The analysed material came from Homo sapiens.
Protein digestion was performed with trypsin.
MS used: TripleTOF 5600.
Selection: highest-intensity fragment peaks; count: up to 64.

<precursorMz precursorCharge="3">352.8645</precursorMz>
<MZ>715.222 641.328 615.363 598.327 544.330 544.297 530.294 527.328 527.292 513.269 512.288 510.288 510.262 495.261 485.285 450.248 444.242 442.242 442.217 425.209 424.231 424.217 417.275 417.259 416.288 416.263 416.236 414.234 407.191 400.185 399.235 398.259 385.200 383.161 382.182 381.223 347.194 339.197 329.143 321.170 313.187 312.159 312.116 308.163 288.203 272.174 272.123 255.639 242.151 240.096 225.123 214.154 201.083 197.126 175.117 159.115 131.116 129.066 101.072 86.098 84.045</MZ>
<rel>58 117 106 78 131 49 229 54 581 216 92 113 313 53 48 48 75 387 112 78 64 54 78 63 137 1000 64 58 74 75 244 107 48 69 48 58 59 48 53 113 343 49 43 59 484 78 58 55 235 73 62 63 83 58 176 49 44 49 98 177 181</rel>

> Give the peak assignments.
175.117	y1 +R
288.203	y2 +L
416.263	y3 +Q
544.330	y4 +Q
615.363	y5 +A
242.151	b2 +LQ
313.187	b3 +A
513.269	b5 +EA
641.328	b6 +Q
399.235	y3-NH3
527.292	y4-NH3
598.327	y5-NH3
225.123	b2-NH3
424.217	b4-H2O
425.209	b4-NH3
495.261	b5-H2O
214.154	a2
347.194	parent-NH3³⁺
272.123	internal-AEA
400.185	internal-QAEA
84.045	immonium E-H2O
86.098	immonium L/I
101.072	immonium Q

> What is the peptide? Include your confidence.
LQAEAQQLR
Estimated confidence: 0.99

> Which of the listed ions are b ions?
b2, b3, b5 and b6.